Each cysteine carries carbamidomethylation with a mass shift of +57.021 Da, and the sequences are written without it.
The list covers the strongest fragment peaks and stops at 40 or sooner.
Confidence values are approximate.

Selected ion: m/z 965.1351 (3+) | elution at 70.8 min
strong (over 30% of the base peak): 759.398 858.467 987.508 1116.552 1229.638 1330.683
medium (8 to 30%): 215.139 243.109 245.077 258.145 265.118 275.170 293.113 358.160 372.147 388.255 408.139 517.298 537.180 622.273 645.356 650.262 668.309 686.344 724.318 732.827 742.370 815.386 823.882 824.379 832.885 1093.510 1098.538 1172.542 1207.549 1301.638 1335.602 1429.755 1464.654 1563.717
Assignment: YEDELSDKLNQEVTLEEVNQELQK, 99%
Elemental formula: C123H197N31O49; Intensity explained: 92%; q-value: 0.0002; Protein: Peptidase, M16 family (PBR_0432, D8DUF2); Protein positions: 427-450; Organism: Segatella baroniae; Precursor neutral mass: 2892.383 Da; Order not shown by the fragments: Y1-E2, S6-L9, Q23-K24
Annotated peaks: y2 at 275.170, y3 at 388.255, y4 at 517.298, y5 at 645.356, y6 at 759.398, y7 at 858.467, y8 at 987.508, y9 at 1116.552, y10 at 1229.638, y11 at 1330.683, y12 at 1429.755, b2 at 293.113, b3 at 408.139, b4 at 537.180, b5 at 650.262, b9 at 1093.510, b10 at 1207.549, b11 at 1335.602, b11^2+ at 668.309, b12 at 1464.654, b12^2+ at 732.827, b13 at 1563.717, b14^2+ at 832.885, y2-NH3 at 258.145, y6-NH3 at 742.370, y9-H2O at 1098.538, b12-NH3^2+ at 724.318, b14-H2O^2+ at 823.882, b14-NH3^2+ at 824.379, a2 at 265.118, a5 at 622.273, int. TL at 215.139, int. NQ at 243.109, int. ED at 245.077, int. DEL at 358.160

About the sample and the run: Sample: Segatella baroniae B14. The sample: strain: B14; material: cells; medium: M2-B. The protein sample was treated with trypsin for digestion. Setup: Q Exactive HF, HCD.